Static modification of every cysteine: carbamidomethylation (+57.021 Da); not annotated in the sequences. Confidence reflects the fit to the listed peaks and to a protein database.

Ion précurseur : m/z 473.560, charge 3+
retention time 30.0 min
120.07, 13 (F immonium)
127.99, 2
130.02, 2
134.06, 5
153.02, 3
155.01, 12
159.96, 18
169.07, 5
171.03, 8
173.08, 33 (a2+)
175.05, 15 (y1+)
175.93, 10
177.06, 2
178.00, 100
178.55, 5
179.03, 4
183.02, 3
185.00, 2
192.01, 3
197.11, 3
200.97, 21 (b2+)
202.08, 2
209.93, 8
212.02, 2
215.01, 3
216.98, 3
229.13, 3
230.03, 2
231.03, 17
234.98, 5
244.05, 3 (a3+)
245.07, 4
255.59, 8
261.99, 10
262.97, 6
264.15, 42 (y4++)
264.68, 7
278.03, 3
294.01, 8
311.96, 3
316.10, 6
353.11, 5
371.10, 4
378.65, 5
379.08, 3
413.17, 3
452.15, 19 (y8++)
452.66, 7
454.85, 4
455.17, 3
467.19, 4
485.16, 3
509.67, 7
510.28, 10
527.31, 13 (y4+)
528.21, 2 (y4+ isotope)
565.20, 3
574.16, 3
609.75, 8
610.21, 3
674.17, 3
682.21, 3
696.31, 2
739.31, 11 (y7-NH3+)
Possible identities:
  AEAEDFGGDPVRR (0.99)
Monoisotopic mass: 1417.6586 Da | Intensity explained: 32% | Cleavages seen: 4 of 12 | Measured neutral mass: 1417.658 Da

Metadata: Proteolysis was carried out with trypsin. The fragments were produced by HCD. Fragment tolerance: 0.5 m/z.